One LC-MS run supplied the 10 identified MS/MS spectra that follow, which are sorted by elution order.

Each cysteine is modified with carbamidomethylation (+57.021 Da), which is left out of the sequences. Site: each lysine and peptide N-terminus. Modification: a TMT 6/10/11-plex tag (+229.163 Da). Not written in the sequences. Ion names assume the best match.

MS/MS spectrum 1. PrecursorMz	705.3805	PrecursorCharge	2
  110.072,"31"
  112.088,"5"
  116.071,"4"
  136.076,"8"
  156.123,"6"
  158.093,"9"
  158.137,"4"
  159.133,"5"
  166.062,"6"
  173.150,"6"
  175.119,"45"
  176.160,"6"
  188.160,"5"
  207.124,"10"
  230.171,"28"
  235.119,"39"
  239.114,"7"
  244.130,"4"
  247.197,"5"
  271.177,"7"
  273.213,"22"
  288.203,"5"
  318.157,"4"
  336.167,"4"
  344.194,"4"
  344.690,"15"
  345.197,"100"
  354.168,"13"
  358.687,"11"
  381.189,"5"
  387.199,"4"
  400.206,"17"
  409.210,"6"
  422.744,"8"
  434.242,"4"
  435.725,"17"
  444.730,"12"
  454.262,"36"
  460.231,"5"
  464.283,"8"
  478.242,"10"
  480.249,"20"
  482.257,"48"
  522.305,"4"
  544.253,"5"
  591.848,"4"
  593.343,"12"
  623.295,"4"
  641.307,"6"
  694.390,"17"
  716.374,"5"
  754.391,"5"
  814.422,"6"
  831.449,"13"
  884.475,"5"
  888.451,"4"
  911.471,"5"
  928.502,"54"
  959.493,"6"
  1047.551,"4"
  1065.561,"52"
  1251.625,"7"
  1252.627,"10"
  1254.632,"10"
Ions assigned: y1 at 175.119; y2 at 288.203; y4 at 522.305; y5 at 593.343; y6 at 694.390; y7 at 831.449; y8 at 928.502; y9 at 1065.561; b1 at 345.197; b2 at 482.257; b4 at 716.374; b5++ at 409.210; b6 at 888.451; b6++ at 444.730; b7 at 959.493; b7++ at 480.249; y1-NH3 at 158.093; y2-NH3 at 271.177; y3-NH3 at 434.242; y7-NH3 at 814.422; y8-NH3 at 911.471; y9-H2O at 1047.551; b5-H2O++ at 400.206; b6-H2O++ at 435.725; a2 at 454.262; internal HP-CO at 207.124; internal HP at 235.119; internal HT at 239.114; internal TAA at 244.130; internal PHT-H2O at 318.157; internal PHT at 336.167; internal HTAA at 381.189; internal PHTAA at 478.242; internal PHTAAY at 641.307; Imm-H at 110.072; Imm-R-NH3 at 112.088; Imm-Y at 136.076; cleaved tag at 230.171
Sequence: DHPHTAAYLR, secure
Explained intensity: 78%

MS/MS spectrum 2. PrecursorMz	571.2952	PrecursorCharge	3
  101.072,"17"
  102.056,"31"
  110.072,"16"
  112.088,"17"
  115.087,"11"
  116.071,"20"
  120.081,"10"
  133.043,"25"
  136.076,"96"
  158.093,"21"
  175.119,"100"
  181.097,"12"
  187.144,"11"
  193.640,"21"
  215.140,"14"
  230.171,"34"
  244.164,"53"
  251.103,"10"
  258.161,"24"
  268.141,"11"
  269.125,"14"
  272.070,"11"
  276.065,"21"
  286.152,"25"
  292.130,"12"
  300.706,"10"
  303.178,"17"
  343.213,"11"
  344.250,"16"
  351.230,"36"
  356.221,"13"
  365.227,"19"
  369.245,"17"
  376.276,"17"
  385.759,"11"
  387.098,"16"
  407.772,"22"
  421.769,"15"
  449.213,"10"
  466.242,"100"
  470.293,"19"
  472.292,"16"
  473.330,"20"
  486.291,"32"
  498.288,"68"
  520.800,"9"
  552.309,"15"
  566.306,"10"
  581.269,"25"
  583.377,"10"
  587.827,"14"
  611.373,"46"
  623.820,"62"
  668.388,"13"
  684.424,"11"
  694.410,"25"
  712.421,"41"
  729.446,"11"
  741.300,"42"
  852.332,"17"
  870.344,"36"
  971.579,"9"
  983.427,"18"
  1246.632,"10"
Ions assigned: y1 at 175.119; y2 at 303.178; y3 at 466.242; y4 at 581.269; y5 at 741.300; y6 at 870.344; y7 at 983.427; b1++ at 193.640; b2++ at 258.161; b4 at 729.446; b4++ at 365.227; b5++ at 421.769; b6 at 971.579; b6++ at 486.291; b7++ at 566.306; b8 at 1246.632; b8++ at 623.820; y1-NH3 at 158.093; y2-NH3 at 286.152; y3-NH3 at 449.213; y6-H2O at 852.332; b2-NH3 at 498.288; b3-NH3 at 611.373; b4-NH3 at 712.421; b4-H2O++ at 356.221; internal LT-CO at 187.144; internal LT at 215.140; internal CD at 276.065; internal YQ at 292.130; Imm-Q at 101.072; Imm-E at 102.056; Imm-R-NH3 at 112.088; Imm-C(cam) at 133.043; Imm-Y at 136.076; cleaved tag at 230.171
Sequence: RELTLECDYQR, secure
Explained intensity: 69%

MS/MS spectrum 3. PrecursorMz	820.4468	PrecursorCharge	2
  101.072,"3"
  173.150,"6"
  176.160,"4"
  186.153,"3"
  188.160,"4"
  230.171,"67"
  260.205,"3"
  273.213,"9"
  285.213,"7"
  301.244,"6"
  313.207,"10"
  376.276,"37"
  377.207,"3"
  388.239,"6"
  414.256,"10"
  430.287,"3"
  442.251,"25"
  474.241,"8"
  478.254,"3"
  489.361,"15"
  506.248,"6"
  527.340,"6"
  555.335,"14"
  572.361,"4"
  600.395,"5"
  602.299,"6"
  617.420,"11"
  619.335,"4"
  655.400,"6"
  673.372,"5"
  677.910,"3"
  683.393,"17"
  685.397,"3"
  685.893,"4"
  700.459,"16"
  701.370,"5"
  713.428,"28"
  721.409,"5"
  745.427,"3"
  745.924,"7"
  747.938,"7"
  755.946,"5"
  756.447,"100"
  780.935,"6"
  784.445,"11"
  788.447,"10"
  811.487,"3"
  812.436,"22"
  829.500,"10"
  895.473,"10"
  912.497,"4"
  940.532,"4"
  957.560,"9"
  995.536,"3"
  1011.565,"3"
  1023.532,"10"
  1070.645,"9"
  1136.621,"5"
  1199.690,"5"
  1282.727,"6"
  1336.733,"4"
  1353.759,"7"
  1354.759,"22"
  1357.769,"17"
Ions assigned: y1 at 376.276; y2 at 489.361; y3 at 617.420; b1 at 377.207; b2 at 506.248; b3 at 619.335; y3-NH3 at 600.395; y4-CH4SO at 700.459; y5-CH4SO at 829.500; y6-CH4SO at 957.560; y7-CH4SO at 1070.645; y8-CH4SO at 1199.690; b2-CH4SO at 442.251; b3-CH4SO at 555.335; b4-CH4SO at 683.393; b5-CH4SO at 812.436; a2 at 478.254; p-CH4SO++ at 788.447; Imm-Q at 101.072; cleaved tag at 230.171
Sequence: M(+15.99)ELQEM(+15.99)QLK, probable
Explained intensity: 43%

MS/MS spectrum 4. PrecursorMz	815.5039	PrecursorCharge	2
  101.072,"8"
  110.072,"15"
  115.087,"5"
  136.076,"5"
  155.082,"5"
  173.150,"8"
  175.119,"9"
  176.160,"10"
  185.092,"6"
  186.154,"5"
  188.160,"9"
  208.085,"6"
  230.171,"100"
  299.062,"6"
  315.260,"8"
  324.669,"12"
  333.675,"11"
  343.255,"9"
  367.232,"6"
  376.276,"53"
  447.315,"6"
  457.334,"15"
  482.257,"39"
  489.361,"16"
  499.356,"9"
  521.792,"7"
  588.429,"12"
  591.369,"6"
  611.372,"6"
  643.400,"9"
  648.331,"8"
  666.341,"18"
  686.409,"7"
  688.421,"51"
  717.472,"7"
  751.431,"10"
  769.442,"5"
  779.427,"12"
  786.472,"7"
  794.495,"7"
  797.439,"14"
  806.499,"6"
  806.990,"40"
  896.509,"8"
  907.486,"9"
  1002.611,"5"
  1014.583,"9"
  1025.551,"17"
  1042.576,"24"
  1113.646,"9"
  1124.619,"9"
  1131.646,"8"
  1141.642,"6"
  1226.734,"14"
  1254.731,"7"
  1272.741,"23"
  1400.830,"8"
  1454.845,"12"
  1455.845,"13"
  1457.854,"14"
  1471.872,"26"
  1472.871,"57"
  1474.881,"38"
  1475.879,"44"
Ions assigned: y1 at 376.276; y2 at 489.361; y3 at 588.429; y4 at 717.472; y7 at 1002.611; y8 at 1131.646; b1 at 343.255; b2 at 499.356; b7 at 1042.576; b7++ at 521.792; b8 at 1141.642; b9 at 1254.731; y8-H2O at 1113.646; b3-NH3 at 611.372; b5-NH3 at 797.439; b6-NH3 at 896.509; b7-NH3 at 1025.551; b8-NH3 at 1124.619; a1 at 315.260; a7 at 1014.583; a9 at 1226.734; p-H2O++ at 806.499; p-NH3++ at 806.990; cleaved tag at 230.171
Sequence: IREGEVEVLK, secure
Explained intensity: 41%

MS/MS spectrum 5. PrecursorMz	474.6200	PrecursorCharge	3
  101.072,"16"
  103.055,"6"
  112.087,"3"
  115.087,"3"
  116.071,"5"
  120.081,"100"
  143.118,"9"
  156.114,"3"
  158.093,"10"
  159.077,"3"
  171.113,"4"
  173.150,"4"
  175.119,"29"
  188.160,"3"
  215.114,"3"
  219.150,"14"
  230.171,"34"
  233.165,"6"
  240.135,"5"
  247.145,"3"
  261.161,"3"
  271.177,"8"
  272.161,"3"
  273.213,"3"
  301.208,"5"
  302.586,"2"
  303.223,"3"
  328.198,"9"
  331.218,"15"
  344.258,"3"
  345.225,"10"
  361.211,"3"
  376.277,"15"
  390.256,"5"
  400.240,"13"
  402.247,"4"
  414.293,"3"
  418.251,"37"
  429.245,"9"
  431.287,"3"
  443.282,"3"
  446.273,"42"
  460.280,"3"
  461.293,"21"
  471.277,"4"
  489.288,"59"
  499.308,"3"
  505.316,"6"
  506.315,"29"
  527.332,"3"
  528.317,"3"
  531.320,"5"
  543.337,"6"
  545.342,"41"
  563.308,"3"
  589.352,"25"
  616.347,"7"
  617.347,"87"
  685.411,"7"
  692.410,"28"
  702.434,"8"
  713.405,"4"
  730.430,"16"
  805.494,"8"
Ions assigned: y1 at 175.119; y3 at 345.225; y4 at 446.273; y5 at 545.342; y6 at 692.410; y7 at 805.494; b1 at 331.218; b2 at 418.251; b3 at 489.288; b4 at 617.347; b5 at 730.430; y1-NH3 at 158.093; y2-NH3 at 271.177; y3-NH3 at 328.198; y4-NH3 at 429.245; y5-H2O at 527.332; y5-NH3 at 528.317; b2-H2O at 400.240; b3-H2O at 471.277; b5-NH3 at 713.405; a1 at 303.223; a2 at 390.256; a3 at 461.293; a4 at 589.352; a5 at 702.434; internal GI-CO at 143.118; internal SA at 159.077; internal GI at 171.113; internal FV-CO at 219.150; internal LF-CO at 233.165; internal FV at 247.145; internal LF at 261.161; internal TGI at 272.161; Imm-Q at 101.072; Imm-R-NH3 at 112.087; Imm-F at 120.081; cleaved tag at 230.171
Sequence: TSAQLFVTGIR, probable
Explained intensity: 83%

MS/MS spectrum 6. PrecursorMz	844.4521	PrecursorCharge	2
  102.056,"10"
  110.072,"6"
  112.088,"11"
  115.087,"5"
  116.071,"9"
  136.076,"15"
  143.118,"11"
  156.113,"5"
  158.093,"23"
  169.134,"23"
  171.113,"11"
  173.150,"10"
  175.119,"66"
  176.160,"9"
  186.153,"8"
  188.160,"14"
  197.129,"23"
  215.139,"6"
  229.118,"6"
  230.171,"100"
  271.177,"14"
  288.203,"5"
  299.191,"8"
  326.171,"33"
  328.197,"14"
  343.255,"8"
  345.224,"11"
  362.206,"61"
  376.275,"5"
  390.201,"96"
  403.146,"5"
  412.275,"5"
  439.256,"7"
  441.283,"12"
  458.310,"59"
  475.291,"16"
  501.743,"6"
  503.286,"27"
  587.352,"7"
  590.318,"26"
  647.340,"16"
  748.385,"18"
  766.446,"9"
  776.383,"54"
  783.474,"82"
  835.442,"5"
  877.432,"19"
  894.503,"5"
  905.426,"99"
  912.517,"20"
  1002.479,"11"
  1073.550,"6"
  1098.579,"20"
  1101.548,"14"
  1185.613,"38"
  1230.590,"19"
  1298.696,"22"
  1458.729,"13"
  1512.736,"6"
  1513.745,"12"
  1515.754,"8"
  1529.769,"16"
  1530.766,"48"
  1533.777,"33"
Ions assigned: y1 at 175.119; y2 at 288.203; y3 at 345.224; y4 at 458.310; y5 at 587.352; y7 at 783.474; y8 at 912.517; y10 at 1098.579; y11 at 1185.613; y12 at 1298.696; b1 at 390.201; b2 at 503.286; b3 at 590.318; b4 at 647.340; b5 at 776.383; b6 at 905.426; b7 at 1002.479; b8 at 1101.548; b9 at 1230.590; y1-NH3 at 158.093; y2-NH3 at 271.177; y3-NH3 at 328.197; y4-NH3 at 441.283; y7-NH3 at 766.446; y8-H2O at 894.503; a1 at 362.206; a2 at 475.291; a5 at 748.385; a6 at 877.432; a8 at 1073.550; p-H2O++ at 835.442; internal LG-CO at 143.118; internal PV-CO at 169.134; internal LG at 171.113; internal PV at 197.129; internal VE at 229.118; internal EPV at 326.171; internal SGEE at 403.146; internal PVEL at 439.256; Imm-E at 102.056; Imm-R-NH3 at 112.088; cleaved tag at 230.171
Sequence: CLSGEEPVELGLR, secure
Explained intensity: 82%

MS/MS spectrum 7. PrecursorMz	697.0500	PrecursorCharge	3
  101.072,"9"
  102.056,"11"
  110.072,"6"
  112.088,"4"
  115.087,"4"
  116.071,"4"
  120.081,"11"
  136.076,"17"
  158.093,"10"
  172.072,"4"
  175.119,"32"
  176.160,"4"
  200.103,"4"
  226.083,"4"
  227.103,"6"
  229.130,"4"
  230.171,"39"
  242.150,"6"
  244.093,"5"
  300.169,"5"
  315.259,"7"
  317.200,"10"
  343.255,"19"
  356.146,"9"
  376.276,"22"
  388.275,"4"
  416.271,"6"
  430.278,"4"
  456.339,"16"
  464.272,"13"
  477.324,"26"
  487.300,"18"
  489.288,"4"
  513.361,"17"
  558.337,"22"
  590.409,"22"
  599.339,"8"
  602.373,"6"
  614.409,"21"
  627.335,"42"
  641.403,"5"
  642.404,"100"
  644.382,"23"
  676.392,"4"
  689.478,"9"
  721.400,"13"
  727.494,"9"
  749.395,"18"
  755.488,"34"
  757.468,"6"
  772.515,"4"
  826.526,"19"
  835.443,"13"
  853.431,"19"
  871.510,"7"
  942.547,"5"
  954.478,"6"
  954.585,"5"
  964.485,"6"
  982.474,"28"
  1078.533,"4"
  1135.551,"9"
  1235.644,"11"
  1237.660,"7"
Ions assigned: y1 at 175.119; y4 at 430.278; y5 at 487.300; y6 at 558.337; y7 at 721.400; y8 at 835.443; y9 at 964.485; y10 at 1078.533; y11 at 1135.551; b1 at 343.255; b2 at 456.339; b3 at 513.361; b4 at 642.404; b5 at 755.488; b6 at 826.526; b7 at 954.585; y1-NH3 at 158.093; y2-NH3 at 229.130; y3-NH3 at 300.169; b10-NH3 at 1237.660; a1 at 315.259; a4 at 614.409; a5 at 727.494; internal GN at 172.072; internal AQ at 200.103; internal NE-H2O at 226.083; internal AGI at 242.150; internal NE at 244.093; Imm-Q at 101.072; Imm-E at 102.056; Imm-R-NH3 at 112.088; Imm-Y at 136.076; cleaved tag at 230.171
Sequence: LLGEIAQGNENYAGIAAR, secure
Explained intensity: 58%
Probable co-eluting peptide: SFYPEEVSSM(+15.99)VLTK, charge 3, m/z 697.71; its peaks: y1 at 376.276; b2 at 464.272; y2 at 477.324; y3 at 590.409; b3 at 627.335; y4 at 689.478; b5 at 853.431; b6 at 982.474

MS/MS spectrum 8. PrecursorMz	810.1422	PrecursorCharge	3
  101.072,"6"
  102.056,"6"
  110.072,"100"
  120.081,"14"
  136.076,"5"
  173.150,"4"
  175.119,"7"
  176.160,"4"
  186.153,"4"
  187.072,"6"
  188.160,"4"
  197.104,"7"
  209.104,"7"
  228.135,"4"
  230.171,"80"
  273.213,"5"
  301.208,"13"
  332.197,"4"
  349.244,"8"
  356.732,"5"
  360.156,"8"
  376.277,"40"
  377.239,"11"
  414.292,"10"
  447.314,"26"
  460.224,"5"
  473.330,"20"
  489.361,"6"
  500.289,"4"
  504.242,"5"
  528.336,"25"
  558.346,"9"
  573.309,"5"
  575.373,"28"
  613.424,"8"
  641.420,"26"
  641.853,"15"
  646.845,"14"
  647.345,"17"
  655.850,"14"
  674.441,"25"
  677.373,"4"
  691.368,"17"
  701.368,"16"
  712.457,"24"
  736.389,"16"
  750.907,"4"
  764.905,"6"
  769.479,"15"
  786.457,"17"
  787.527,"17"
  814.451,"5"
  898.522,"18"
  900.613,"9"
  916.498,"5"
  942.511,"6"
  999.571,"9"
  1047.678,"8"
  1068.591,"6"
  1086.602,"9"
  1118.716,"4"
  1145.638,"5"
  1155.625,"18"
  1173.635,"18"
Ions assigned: y1 at 376.277; y2 at 447.314; y3 at 575.373; y4 at 674.441; y5 at 787.527; y6 at 900.613; y7 at 1047.678; y8 at 1118.716; b1 at 301.208; b2 at 414.292; b3 at 528.336; b4 at 641.420; b5 at 712.457; b6 at 769.479; b7 at 898.522; b8 at 999.571; b9 at 1086.602; b10 at 1173.635; b11++ at 655.850; b12++ at 691.368; b13++ at 764.905; y3-NH3 at 558.346; b9-H2O at 1068.591; b10-H2O at 1155.625; b11-H2O++ at 646.845; a1 at 273.213; a4 at 613.424; a10 at 1145.638; internal GE at 187.072; internal HA at 209.104; internal IN at 228.135; internal AFL at 332.197; Imm-Q at 101.072; Imm-E at 102.056; Imm-H at 110.072; Imm-F at 120.081; cleaved tag at 230.171; b11-H2O++ iso1 at 647.345
Sequence: AINIAGETSSHAFLLVQAK, secure
Explained intensity: 77%

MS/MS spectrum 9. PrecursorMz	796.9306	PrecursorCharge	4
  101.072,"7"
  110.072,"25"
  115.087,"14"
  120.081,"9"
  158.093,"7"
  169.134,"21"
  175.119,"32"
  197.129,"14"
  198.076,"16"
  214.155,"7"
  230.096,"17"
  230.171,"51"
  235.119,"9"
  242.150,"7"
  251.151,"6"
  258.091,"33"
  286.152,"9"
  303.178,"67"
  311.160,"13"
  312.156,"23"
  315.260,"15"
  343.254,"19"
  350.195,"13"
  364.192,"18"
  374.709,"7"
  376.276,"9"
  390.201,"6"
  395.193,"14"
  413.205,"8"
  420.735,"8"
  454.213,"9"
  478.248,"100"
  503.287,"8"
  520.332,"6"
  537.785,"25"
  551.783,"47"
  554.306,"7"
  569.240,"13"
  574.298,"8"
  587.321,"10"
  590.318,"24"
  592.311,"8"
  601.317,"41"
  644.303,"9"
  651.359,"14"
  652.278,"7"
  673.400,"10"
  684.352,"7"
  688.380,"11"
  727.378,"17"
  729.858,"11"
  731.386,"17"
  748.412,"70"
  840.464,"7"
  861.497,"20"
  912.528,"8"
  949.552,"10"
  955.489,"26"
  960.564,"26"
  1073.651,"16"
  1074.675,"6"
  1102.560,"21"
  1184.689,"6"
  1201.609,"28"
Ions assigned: y1 at 175.119; y4 at 554.306; y5 at 651.359; y6 at 748.412; y6++ at 374.709; y7 at 861.497; y8 at 960.564; y9 at 1073.651; b1 at 390.201; b2 at 503.287; b3 at 590.318; b4 at 727.378; b4++ at 364.192; b5 at 840.464; b5++ at 420.735; b6 at 955.489; b6++ at 478.248; b7 at 1102.560; b7++ at 551.783; b8++ at 601.317; b10++ at 729.858; y1-NH3 at 158.093; y2-H2O at 286.152; y6-NH3 at 731.386; y10-NH3 at 1184.689; b8-H2O++ at 592.311; internal VP-CO at 169.134; internal VP at 197.129; internal IQ-CO at 214.155; internal PC-CO at 230.096; internal PH at 235.119; internal IQ at 242.150; internal HL at 251.151; internal PC at 258.091; internal PVD at 312.156; internal PVDT at 413.205; internal VPCP at 454.213; internal PCPVD at 569.240; internal PPHLE at 574.298; Imm-Q at 101.072; Imm-H at 110.072; Imm-F at 120.081; cleaved tag at 230.171
Sequence: CLSHLDFVPCPVDTIQIVLPPHLER, secure
Explained intensity: 73%

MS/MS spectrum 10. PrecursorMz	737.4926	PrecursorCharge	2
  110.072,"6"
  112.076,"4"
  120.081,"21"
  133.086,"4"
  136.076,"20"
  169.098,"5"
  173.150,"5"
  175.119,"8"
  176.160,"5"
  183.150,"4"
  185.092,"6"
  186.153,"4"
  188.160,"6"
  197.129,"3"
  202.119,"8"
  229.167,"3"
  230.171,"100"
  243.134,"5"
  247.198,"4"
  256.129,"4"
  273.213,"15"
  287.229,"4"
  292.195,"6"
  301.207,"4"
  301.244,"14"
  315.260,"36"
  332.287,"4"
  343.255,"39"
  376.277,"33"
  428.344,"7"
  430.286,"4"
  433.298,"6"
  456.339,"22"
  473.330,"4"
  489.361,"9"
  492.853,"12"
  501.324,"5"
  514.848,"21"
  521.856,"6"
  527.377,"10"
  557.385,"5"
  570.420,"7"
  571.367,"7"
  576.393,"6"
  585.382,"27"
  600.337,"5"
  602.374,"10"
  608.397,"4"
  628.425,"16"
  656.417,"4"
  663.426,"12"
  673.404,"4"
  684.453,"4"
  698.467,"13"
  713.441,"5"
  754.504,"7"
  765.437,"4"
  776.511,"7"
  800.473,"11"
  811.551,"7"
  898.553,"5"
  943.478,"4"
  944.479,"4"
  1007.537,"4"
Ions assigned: y1 at 376.277; y2 at 489.361; y3 at 576.393; y4 at 663.426; y5 at 776.511; b1 at 343.255; b2 at 456.339; b3 at 585.382; b4 at 698.467; b5 at 811.551; a1 at 315.260; a2 at 428.344; a3 at 557.385; cleaved tag at 230.171
Sequence: ILEIISSLK, secure
Explained intensity: 49%

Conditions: Source species: Mus musculus. Enzymatic digestion was performed using trypsin. Instrument used: Q Exactive HF.